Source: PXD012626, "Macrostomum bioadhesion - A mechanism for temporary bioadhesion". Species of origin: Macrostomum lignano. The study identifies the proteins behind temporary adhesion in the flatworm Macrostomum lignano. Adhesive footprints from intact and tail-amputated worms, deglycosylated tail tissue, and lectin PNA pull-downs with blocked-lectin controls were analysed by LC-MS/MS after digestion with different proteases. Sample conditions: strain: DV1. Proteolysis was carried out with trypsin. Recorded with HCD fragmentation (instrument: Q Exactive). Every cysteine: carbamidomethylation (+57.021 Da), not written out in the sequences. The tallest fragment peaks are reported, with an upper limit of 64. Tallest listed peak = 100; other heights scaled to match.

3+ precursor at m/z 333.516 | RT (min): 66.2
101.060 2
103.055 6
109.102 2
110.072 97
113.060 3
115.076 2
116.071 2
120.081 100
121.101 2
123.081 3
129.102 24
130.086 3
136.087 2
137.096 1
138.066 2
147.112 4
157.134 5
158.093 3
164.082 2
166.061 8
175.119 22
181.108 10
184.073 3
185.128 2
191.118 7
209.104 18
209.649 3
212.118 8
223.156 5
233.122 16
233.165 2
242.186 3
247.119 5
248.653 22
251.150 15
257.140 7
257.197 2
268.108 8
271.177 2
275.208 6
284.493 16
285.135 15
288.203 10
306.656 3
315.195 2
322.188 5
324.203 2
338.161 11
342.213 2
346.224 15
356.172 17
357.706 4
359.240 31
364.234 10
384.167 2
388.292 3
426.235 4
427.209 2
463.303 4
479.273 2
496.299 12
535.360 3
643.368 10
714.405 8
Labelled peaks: 175.119 is y1 +R | 288.203 is y2 +I | 359.240 is y3 +A | 496.299 is y4 +H | 248.653 is y4^2 | 643.368 is y5 +F | 322.188 is y5^2 | 714.405 is y6 +A | 357.706 is y6^2 | 426.235 is y7^2 +H | 284.493 is y7^3 | 285.135 is b2 +FH | 356.172 is b3 +A | 158.093 is y1-NH3 | 271.177 is y2-NH3 | 342.213 is y3-NH3 | 479.273 is y4-NH3 | 338.161 is b3-H2O | 257.140 is a2 | 157.134 is internal AI-CO | 181.108 is internal HA-CO | 185.128 is internal AI | 209.104 is internal HA | 427.209 is internal AFHA | 110.072 is immonium H | 120.081 is immonium F
Peptide: FHAFHAIR
P(correct): 99%
Also possible: none found
Modified residues: none; Matched intensity: 69%; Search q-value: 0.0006